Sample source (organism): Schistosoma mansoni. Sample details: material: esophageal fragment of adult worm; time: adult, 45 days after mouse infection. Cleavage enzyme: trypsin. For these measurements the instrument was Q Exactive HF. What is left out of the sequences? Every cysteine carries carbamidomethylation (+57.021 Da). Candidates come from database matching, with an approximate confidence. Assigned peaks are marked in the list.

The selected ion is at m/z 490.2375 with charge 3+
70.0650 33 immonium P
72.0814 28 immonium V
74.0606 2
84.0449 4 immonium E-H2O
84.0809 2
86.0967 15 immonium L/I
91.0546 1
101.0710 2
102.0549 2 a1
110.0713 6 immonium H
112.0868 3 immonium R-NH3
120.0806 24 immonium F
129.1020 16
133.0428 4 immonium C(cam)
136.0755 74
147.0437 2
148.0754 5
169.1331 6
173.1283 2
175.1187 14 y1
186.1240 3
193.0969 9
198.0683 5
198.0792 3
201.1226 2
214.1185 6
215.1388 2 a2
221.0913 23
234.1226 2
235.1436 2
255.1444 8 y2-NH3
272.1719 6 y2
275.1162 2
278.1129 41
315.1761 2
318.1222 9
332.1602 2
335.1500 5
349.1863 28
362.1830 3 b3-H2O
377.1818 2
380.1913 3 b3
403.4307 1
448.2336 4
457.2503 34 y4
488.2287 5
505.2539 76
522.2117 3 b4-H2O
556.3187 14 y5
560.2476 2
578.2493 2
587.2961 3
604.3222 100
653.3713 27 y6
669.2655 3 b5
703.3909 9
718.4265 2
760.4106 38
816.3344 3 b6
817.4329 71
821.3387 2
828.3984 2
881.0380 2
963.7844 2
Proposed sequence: ELHCEFPVANPR (secure, 99%)
Modified residues: only the fixed ones
Formula: C64H97N19O19S
Theoretical neutral mass: 1467.6929 Da
Intensity explained: 29%
Measured neutral mass: 1467.691 Da
Stretches of unproven order: E1-H3, C4-E5, A9-N10
Probably mixed in: YGGVVGLCR (2+), giving b2 221.0913, b3 278.1129, y2 335.1500, b4 377.1818, y3 448.2336, y4 505.2539, y5 604.3222, y6 703.3909, y7 760.4106, y8 817.4329